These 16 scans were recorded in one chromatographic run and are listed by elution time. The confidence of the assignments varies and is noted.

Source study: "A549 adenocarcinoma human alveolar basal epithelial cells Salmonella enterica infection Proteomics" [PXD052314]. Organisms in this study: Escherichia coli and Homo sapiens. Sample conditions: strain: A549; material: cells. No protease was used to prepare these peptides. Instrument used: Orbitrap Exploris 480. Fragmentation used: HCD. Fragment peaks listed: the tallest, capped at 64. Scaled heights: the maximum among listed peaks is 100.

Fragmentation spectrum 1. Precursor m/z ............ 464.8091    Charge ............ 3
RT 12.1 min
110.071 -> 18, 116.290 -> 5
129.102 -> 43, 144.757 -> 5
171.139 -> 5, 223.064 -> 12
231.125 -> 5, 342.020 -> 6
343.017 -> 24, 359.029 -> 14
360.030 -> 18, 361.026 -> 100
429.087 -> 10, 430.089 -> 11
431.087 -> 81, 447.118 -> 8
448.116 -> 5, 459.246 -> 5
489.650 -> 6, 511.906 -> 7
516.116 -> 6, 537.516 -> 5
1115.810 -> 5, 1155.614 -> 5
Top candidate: no peptide assigned
Precursor neutral mass: 1391.405 Da

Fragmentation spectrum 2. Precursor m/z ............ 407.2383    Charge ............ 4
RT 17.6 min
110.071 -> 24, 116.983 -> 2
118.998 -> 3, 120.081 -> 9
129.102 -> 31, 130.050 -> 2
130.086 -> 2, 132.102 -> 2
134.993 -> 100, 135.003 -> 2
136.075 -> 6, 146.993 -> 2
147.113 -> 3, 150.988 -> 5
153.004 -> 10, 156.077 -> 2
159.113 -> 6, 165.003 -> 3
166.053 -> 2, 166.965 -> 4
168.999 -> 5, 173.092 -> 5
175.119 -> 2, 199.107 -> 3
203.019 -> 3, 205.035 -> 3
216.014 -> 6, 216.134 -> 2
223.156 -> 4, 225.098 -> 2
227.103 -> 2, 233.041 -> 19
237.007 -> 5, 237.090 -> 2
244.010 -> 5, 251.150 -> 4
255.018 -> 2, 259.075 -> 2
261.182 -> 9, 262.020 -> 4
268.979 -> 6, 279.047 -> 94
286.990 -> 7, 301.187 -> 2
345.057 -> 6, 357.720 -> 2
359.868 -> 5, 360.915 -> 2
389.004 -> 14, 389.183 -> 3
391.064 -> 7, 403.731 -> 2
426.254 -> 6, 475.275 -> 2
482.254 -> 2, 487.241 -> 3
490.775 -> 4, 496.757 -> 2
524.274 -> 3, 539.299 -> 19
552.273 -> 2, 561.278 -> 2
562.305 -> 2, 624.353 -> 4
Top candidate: HIKAVPEHAARLQR
Confidence in the match: high, 95%
Modified residues: none | Mass error: -2.0 ppm | Bond coverage: 7 of 13 | Precursor neutral mass: 1624.924 Da
Assigned peaks: 110.071 = immonium H; 175.119 = y1; 223.156 = a2; 251.150 = b2; 357.720 = y6 2+; 359.868 = y9 3+; 426.254 = y7 2+; 482.254 = y8-NH3 2+; 490.775 = y8 2+; 539.299 = y9 2+; 624.353 = y11 2+

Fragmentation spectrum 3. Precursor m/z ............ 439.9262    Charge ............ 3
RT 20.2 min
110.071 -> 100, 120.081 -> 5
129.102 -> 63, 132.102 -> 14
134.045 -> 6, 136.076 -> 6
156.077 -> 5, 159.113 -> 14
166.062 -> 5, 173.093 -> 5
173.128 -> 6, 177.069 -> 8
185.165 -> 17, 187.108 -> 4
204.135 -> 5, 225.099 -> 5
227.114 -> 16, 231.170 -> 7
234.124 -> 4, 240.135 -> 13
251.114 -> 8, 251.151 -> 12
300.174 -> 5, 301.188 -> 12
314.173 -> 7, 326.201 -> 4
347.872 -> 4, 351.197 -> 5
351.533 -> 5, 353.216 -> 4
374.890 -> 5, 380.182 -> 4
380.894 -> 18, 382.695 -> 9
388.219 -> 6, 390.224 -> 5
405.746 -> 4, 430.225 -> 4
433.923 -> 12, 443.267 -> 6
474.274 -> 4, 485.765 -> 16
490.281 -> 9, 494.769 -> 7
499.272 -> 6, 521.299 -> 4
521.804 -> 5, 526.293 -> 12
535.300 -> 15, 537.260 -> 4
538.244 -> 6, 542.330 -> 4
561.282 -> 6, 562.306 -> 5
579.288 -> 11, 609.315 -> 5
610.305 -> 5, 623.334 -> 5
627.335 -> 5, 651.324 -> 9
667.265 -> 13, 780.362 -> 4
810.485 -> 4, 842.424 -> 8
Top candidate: EKIHHSGAKVVL
Confidence in the match: high, 90%
Modified residues: none | Mass error: +0.2 ppm | Bond coverage: 5 of 11 | Precursor neutral mass: 1316.757 Da
Assigned peaks: 110.071 = immonium H; 132.102 = y1; 231.170 = y2; 240.135 = b2-H2O; 314.173 = b5-H2O 2+; 353.216 = b3-H2O; 405.746 = y8 2+; 433.923 = prec-H2O 3+; 474.274 = y9 2+; 485.765 = b9-H2O 2+; 490.281 = b4-H2O; 494.769 = b9 2+; 535.300 = b10-H2O 2+; 627.335 = b5-H2O; 810.485 = y8; 842.424 = b8-H2O

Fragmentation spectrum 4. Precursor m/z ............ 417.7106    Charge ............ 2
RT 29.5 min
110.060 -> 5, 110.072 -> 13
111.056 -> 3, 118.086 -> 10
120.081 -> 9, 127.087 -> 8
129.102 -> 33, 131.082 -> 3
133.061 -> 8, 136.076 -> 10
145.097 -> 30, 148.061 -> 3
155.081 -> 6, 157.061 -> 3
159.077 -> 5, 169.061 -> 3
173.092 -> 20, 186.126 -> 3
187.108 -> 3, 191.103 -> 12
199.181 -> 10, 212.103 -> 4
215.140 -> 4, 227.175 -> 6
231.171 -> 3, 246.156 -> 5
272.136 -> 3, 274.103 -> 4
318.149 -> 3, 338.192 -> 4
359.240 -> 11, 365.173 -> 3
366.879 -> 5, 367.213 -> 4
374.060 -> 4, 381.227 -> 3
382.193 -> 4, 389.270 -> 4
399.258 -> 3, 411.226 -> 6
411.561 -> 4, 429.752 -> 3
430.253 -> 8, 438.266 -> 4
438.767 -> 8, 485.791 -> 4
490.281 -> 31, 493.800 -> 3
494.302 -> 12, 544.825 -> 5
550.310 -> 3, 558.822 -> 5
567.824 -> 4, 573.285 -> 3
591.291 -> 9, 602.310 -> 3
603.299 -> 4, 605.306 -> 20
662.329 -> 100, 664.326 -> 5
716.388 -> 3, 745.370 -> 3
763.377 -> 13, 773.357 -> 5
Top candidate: ATGDMLRA
Confidence in the match: very high, 99%
Modified residues: none | Mass error: +0.1 ppm | Bond coverage: 7 of 7 | Precursor neutral mass: 833.407 Da
Assigned peaks: 131.082 = int TG-CO; 145.097 = a2; 155.081 = b2-H2O; 159.077 = int TG; 173.092 = b2; 212.103 = b3-H2O; 246.156 = y2; 274.103 = int TGD; 359.240 = y3; 382.193 = y7 2+; 490.281 = y4; 605.306 = y5; 662.329 = y6; 745.370 = b7; 763.377 = y7

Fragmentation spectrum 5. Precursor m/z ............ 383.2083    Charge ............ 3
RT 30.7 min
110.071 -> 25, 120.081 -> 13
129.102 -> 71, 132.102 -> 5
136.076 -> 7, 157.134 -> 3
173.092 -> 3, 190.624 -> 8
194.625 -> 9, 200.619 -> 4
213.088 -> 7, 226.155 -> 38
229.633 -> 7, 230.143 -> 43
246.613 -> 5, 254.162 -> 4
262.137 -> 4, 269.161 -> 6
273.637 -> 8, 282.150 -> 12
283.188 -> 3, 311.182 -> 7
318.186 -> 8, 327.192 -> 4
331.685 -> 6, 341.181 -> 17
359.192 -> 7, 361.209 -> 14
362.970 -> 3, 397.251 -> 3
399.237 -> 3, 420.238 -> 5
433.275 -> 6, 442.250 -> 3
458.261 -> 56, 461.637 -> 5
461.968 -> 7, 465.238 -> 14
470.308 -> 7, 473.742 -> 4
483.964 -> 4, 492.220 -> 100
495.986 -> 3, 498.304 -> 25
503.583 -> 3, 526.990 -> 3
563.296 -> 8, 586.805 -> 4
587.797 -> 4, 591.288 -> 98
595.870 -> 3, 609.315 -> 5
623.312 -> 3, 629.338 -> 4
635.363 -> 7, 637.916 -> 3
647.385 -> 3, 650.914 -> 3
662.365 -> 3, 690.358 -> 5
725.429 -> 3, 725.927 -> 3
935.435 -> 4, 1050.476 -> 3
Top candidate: YRGDVVPKDV
Confidence in the match: high, 90%
Modified residues: none | Mass error: -0.2 ppm | Bond coverage: 4 of 9 | Precursor neutral mass: 1146.603 Da
Assigned peaks: 136.076 = immonium Y; 229.633 = y4 2+; 246.613 = b4 2+; 341.181 = int PKD; 361.209 = y3; 458.261 = y4; 492.220 = b4; 563.296 = a5; 591.288 = b5; 662.365 = a6; 690.358 = b6

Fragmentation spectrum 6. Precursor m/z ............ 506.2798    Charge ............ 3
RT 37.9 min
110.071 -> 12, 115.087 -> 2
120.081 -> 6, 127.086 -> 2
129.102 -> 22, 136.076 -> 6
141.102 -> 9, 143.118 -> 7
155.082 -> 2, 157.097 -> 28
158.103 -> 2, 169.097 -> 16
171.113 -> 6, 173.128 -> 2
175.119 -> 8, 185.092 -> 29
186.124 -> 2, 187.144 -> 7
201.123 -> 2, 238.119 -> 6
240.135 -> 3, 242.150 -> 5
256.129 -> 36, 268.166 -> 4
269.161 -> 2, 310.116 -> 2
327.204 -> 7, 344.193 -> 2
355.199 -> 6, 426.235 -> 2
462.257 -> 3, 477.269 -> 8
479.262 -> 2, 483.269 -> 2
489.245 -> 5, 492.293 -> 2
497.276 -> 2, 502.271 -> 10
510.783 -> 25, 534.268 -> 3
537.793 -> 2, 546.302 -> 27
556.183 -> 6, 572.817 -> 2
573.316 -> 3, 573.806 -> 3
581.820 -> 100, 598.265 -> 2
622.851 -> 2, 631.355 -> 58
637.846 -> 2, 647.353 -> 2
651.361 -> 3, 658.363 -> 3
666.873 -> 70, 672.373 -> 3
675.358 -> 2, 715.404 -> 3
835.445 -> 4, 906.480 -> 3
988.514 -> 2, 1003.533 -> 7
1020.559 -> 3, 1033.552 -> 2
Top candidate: SPAVAAPAYSRALSR
Confidence in the match: very high, 99%
Modified residues: none | Mass error: +1.2 ppm | Bond coverage: 8 of 14 | Precursor neutral mass: 1515.818 Da
Assigned peaks: 136.076 = immonium Y; 141.102 = int PA-CO; 143.118 = int AV-CO; 157.097 = a2; 169.097 = int PA; 171.113 = int AV; 173.128 = int LS-CO; 175.119 = y1; 185.092 = b2; 201.123 = int LS; 238.119 = b3-H2O; 240.135 = int AAP; 242.150 = int AVA; 256.129 = b3; 268.166 = int PAV; 327.204 = a4; 355.199 = b4; 426.235 = b5; 462.257 = y8 2+; 477.269 = y14 3+; 479.262 = b6-H2O; 497.276 = b6; 502.271 = y9-NH3 2+; 510.783 = y9 2+; 537.793 = y10-NH3 2+; 546.302 = y10 2+; 572.817 = y11-H2O 2+; 573.316 = y11-H2O 2+ isotope; 581.820 = y11 2+; 631.355 = y12 2+; 647.353 = b8-H2O; 658.363 = y13-NH3 2+; 666.873 = y13 2+; 672.373 = y6-NH3; 715.404 = y14 2+; 835.445 = y7-NH3; 906.480 = y8-NH3; 1003.533 = y9-NH3; 1020.559 = y9

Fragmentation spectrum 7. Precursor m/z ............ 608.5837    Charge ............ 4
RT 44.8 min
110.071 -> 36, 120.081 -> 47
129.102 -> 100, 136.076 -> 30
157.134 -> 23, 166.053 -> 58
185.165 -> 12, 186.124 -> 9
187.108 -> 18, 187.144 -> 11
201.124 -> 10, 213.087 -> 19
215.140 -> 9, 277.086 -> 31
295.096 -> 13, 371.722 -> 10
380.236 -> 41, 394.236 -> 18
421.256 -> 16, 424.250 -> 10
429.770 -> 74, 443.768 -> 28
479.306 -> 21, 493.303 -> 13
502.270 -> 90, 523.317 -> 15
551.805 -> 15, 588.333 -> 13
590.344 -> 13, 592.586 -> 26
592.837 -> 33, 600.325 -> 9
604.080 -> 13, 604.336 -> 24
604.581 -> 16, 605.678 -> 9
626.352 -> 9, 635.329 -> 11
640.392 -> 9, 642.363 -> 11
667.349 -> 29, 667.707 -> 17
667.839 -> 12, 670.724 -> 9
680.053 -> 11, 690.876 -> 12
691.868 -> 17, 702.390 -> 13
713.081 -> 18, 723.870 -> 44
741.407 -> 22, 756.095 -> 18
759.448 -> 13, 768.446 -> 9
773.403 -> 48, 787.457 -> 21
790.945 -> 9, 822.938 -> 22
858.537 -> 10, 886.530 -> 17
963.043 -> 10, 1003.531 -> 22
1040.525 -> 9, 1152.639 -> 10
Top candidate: no confident match
Precursor neutral mass: 2430.306 Da

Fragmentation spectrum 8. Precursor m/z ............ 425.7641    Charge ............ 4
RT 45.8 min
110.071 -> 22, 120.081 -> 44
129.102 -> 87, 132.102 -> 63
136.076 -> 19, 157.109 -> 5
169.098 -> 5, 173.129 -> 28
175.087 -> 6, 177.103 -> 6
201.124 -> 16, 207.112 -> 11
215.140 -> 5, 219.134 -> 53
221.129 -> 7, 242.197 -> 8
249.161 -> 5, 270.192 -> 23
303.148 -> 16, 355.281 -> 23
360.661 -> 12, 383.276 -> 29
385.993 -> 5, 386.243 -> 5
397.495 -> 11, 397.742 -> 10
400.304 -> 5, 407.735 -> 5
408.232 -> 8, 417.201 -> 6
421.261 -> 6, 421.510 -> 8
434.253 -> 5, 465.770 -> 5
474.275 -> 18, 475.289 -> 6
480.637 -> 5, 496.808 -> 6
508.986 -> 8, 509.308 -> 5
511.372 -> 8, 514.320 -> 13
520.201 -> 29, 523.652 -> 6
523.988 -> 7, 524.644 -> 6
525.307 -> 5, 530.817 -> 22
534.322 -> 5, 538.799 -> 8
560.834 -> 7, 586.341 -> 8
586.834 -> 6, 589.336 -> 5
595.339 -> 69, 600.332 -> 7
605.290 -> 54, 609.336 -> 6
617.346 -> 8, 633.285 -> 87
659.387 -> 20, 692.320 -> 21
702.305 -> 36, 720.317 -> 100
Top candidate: RLLKELPRGRTFTL
Confidence in the match: high, 90%
Modified residues: none | Mass error: +0.9 ppm | Bond coverage: 6 of 13 | Precursor neutral mass: 1699.027 Da
Assigned peaks: 120.081 = immonium F; 132.102 = y1; 215.140 = y2-H2O; 242.197 = a2; 270.192 = b2; 355.281 = a3; 383.276 = b3; 421.261 = prec-H2O 4+; 421.510 = prec-NH3 4+; 474.275 = y8 2+; 511.372 = b4; 523.652 = b13 3+; 523.988 = b13 3+ isotope; 530.817 = y9 2+; 595.339 = y10 2+; 659.387 = y11 2+

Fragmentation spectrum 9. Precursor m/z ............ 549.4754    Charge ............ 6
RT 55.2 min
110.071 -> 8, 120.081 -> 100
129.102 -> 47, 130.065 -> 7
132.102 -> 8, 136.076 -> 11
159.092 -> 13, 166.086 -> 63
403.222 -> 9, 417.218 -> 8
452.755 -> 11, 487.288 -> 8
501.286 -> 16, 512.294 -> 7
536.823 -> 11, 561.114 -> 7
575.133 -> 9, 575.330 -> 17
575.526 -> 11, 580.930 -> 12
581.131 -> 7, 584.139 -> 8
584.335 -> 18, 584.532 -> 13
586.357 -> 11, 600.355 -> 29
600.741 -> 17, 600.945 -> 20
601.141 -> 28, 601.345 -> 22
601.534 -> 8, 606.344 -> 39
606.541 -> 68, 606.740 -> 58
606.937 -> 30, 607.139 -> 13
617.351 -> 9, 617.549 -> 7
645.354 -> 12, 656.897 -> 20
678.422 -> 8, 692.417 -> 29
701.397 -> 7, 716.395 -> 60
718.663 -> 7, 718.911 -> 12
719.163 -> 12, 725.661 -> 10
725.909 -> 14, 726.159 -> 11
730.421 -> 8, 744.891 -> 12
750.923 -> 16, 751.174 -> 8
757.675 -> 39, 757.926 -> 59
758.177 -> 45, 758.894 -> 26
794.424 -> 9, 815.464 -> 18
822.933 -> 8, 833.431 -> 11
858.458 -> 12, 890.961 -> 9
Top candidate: unidentified
Precursor neutral mass: 3290.809 Da

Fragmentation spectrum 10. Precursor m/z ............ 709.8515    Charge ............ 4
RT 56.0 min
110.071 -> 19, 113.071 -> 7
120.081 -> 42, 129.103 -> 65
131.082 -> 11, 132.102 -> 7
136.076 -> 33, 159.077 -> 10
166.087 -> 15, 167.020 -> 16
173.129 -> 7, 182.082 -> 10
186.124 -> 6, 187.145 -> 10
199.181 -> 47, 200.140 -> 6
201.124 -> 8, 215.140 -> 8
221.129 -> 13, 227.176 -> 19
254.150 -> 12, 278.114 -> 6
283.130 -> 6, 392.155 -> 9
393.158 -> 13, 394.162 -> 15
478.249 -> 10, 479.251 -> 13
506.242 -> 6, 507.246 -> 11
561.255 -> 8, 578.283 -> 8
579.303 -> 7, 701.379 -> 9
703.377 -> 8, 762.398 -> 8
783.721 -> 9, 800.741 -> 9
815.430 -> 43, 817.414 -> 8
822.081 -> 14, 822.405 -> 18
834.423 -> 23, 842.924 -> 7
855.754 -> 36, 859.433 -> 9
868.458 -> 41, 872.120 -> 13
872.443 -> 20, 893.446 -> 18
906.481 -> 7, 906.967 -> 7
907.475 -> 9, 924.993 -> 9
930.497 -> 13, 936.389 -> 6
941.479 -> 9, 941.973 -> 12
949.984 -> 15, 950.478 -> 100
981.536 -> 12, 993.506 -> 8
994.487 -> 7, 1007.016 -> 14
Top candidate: no reliable match
Precursor neutral mass: 2835.377 Da

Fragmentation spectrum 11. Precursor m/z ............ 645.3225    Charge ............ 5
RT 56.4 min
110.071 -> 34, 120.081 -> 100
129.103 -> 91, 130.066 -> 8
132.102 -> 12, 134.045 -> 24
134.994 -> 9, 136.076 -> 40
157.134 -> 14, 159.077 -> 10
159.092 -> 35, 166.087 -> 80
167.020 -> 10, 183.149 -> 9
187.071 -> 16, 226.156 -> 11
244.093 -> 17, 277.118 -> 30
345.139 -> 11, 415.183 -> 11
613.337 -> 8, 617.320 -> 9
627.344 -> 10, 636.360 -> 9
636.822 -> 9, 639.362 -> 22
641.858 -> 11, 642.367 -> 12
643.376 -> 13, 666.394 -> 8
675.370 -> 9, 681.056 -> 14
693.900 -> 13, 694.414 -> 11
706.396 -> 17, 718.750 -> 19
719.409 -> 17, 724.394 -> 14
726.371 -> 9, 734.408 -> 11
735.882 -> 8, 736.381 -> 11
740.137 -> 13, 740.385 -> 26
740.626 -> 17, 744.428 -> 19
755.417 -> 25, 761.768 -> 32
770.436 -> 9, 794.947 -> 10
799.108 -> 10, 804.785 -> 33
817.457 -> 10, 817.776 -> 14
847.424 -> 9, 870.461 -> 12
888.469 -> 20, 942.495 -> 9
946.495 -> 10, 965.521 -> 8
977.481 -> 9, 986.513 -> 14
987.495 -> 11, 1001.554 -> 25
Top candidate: unknown
Precursor neutral mass: 3221.576 Da

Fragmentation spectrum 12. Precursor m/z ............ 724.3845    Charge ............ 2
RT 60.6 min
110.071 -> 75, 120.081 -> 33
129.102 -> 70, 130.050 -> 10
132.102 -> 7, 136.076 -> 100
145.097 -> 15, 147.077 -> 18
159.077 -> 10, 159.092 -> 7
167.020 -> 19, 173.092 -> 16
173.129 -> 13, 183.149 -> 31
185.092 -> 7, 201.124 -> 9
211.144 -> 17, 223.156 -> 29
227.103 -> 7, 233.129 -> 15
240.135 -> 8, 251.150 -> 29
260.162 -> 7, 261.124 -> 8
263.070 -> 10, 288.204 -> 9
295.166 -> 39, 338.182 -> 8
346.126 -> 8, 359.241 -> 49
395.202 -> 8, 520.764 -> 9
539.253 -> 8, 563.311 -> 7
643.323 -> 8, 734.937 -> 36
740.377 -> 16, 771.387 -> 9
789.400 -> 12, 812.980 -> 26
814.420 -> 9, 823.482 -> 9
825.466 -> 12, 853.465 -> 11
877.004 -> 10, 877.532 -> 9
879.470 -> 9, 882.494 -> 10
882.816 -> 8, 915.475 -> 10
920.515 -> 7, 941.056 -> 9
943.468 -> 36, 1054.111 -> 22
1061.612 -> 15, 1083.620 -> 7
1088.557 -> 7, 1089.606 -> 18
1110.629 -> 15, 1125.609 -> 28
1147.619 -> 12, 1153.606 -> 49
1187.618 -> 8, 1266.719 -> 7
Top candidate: TAQPRLM(ox)EPIYL
Confidence in the match: very high, 98%
Modified residues: oxidation on M7 | Mass error: +0.2 ppm | Bond coverage: 7 of 11 | Precursor neutral mass: 1446.754 Da
Assigned peaks: 132.102 = y1; 136.076 = immonium Y; 145.097 = a2; 173.092 = b2; 295.166 = y2; 520.764 = b9 2+; 643.323 = int PRLM(ox)E; 740.377 = int PRLM(ox)EP; 814.420 = b7; 879.470 = b8-CH4SO; 915.475 = a8; 943.468 = b8; 1083.620 = y9-CH4SO; 1089.606 = b10-CH4SO; 1125.609 = a10; 1147.619 = y9; 1153.606 = b10

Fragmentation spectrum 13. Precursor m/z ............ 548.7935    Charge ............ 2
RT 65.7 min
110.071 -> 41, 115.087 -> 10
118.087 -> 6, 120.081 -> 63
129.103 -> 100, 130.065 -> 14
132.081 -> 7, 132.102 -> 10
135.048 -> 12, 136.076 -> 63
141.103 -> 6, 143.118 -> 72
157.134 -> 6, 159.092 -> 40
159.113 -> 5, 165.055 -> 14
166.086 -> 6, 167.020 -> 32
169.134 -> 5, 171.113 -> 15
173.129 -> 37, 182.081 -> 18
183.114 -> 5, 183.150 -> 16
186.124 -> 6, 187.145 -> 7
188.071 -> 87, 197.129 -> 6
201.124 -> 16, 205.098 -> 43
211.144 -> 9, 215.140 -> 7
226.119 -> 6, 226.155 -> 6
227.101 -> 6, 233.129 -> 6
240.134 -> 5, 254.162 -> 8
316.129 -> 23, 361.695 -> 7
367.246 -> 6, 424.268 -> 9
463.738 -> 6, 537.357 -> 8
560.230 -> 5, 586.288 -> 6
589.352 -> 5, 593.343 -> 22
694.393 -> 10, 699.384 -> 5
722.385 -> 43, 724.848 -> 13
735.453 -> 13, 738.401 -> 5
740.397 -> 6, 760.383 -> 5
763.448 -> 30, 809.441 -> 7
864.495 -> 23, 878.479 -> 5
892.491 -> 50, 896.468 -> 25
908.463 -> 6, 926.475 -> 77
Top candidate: GLPRLPEEW
Confidence in the match: high, 90%
Modified residues: none | Mass error: +1.1 ppm | Bond coverage: 5 of 8 | Precursor neutral mass: 1095.572 Da
Assigned peaks: 143.118 = a2; 159.092 = immonium W; 171.113 = b2; 205.098 = y1; 316.129 = y2-H2O; 367.246 = int LPR; 424.268 = b4; 463.738 = y7 2+; 537.357 = b5; 593.343 = int PRLPE; 722.385 = int PRLPEE; 735.453 = a7; 763.448 = b7; 864.495 = a8; 892.491 = b8; 908.463 = y7-H2O; 926.475 = y7

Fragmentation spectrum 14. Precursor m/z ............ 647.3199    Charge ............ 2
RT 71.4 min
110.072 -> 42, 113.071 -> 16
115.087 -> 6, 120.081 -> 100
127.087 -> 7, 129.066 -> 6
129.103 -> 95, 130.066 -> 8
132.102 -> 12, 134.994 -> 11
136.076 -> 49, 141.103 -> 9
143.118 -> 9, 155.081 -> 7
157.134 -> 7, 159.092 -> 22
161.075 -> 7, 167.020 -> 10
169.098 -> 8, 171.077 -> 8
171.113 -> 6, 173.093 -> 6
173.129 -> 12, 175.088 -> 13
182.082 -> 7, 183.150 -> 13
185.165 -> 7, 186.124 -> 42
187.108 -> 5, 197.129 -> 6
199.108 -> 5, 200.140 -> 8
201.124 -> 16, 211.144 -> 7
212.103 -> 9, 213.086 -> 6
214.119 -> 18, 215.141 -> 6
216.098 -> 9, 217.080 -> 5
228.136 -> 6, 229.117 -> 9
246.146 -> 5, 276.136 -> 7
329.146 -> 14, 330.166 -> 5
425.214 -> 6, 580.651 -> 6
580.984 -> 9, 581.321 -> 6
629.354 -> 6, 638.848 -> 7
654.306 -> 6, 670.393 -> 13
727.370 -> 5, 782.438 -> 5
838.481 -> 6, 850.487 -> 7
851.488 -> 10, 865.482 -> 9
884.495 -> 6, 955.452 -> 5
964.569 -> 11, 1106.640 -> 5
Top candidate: NVDLTEFQTNL
Confidence in the match: moderate, 70%
Precursor neutral mass: 1292.625 Da
Assigned peaks: 120.081 = immonium F; 132.102 = y1; 186.124 = a2; 214.119 = b2; 228.136 = y2-H2O; 229.117 = y2-NH3; 246.146 = y2; 329.146 = b3; 330.166 = y3-NH3; 654.306 = b6-H2O

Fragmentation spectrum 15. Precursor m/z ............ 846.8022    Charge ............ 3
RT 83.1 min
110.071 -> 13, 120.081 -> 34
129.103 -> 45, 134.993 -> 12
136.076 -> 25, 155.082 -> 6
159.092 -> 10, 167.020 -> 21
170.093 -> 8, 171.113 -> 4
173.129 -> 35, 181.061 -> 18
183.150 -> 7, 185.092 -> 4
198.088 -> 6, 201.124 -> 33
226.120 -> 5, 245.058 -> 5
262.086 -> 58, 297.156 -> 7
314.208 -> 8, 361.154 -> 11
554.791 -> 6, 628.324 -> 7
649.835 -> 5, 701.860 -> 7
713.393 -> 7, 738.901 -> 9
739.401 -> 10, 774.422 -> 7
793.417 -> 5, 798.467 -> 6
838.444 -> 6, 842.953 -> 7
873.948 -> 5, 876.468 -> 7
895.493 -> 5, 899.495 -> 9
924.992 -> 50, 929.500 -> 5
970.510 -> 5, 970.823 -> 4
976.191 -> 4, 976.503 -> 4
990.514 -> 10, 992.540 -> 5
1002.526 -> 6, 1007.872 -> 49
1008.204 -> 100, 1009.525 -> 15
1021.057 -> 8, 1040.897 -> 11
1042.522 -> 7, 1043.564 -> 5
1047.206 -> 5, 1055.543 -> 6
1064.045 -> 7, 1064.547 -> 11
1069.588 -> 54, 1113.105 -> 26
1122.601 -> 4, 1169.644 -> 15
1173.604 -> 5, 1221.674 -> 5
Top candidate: SLLSPGSVLVLSARNDEALRQLEA
Confidence in the match: high, 90%
Modified residues: none | Mass error: +1.4 ppm | Bond coverage: 9 of 23 | Precursor neutral mass: 2537.385 Da
Assigned peaks: 173.129 = a2; 201.124 = b2; 314.208 = b3; 793.417 = y14 2+; 842.953 = y15 2+; 899.495 = y16 2+; 929.500 = y8; 992.540 = y18 2+; 1021.057 = y19 2+; 1069.588 = y20 2+; 1113.105 = y21 2+; 1169.644 = y22 2+

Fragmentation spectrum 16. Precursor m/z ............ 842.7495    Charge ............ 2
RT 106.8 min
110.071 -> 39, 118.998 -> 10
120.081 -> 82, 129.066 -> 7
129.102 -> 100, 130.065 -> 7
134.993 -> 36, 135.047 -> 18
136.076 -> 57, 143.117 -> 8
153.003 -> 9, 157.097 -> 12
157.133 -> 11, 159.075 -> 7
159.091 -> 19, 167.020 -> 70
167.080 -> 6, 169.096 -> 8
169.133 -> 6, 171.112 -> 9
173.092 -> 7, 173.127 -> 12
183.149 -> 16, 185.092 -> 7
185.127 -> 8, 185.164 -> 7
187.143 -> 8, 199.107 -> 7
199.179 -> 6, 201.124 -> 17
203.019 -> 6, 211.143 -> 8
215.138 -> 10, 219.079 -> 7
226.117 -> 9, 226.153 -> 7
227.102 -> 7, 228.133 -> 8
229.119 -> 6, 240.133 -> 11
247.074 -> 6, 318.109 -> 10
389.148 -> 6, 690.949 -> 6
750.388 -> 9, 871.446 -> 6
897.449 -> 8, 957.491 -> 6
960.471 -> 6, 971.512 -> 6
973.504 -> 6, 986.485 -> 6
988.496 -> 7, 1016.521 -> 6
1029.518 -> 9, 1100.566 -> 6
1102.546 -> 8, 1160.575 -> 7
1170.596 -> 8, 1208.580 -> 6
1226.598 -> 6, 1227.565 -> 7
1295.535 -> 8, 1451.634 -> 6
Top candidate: not identified
Precursor neutral mass: 1683.484 Da